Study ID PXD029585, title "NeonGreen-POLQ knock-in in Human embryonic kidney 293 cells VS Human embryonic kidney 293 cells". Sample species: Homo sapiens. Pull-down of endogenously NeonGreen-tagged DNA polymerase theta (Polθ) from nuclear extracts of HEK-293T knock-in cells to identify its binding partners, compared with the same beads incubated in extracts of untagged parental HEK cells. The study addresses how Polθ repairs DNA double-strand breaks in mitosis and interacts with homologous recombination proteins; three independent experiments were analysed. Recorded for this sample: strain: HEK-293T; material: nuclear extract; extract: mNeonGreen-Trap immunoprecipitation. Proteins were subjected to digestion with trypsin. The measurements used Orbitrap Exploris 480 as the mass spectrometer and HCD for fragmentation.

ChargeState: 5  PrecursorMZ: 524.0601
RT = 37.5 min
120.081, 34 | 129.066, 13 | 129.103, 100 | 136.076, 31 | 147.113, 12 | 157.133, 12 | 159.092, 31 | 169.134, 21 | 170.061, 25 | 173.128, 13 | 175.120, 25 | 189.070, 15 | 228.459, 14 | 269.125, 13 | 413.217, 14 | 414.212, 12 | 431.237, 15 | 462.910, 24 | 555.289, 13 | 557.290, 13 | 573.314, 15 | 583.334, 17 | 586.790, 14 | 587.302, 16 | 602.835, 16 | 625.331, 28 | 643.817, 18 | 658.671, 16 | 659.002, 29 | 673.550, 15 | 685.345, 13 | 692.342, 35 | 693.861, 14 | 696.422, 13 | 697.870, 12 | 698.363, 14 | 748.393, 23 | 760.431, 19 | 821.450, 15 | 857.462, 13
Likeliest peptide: MGVSPGNPVDSHAYPHIQNSKQPR, probability 0.60; alternatively none of these, probability 0.40
Observed mass: 2615.264 Da
Fragment matches:
120.081, 34 [unassigned] | 129.066, 13 [unassigned] | 129.103, 100 [unassigned] | 136.076, 31 [imm. Y] | 147.113, 12 [unassigned] | 157.133, 12 [unassigned] | 159.092, 31 [unassigned] | 169.134, 21 [unassigned] | 170.061, 25 [unassigned] | 173.128, 13 [unassigned] | 175.120, 25 [y1] | 189.070, 15 [b2] | 228.459, 14 [unassigned] | 269.125, 13 [unassigned] | 413.217, 14 [unassigned] | 414.212, 12 [unassigned] | 431.237, 15 [unassigned] | 462.910, 24 [unassigned] | 555.289, 13 [unassigned] | 557.290, 13 [unassigned] | 573.314, 15 [unassigned] | 583.334, 17 [unassigned] | 586.790, 14 [unassigned] | 587.302, 16 [unassigned] | 602.835, 16 [y10++] | 625.331, 28 [unassigned] | 643.817, 18 [unassigned] | 658.671, 16 [y17+++] | 659.002, 29 [y17+++ 13C] | 673.550, 15 [unassigned] | 685.345, 13 [unassigned] | 692.342, 35 [unassigned] | 693.861, 14 [unassigned] | 696.422, 13 [unassigned] | 697.870, 12 [unassigned] | 698.363, 14 [unassigned] | 748.393, 23 [unassigned] | 760.431, 19 [unassigned] | 821.450, 15 [unassigned] | 857.462, 13 [y7]